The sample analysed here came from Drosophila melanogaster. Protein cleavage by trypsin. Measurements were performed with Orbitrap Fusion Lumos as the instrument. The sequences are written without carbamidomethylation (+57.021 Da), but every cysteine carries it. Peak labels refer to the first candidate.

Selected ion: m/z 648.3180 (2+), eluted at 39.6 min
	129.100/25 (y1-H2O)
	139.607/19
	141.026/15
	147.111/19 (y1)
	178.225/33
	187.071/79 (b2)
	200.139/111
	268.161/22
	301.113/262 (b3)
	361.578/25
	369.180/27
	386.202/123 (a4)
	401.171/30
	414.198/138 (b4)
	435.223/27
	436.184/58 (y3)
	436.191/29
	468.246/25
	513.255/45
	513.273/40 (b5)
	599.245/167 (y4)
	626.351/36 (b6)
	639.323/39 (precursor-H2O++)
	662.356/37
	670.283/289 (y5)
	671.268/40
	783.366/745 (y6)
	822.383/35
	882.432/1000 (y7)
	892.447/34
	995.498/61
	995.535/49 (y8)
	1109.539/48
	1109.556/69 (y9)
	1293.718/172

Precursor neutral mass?
With 1.00728 as the proton mass, (m/z − 1.00728) × 2 = 1294.621 Da.

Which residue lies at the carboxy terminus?
It is lysine (K).

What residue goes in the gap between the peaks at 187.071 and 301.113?
The gap is 114.042, which matches asparagine (N), residue mass 114.043.

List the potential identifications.
GENIVLAYCEK 0.99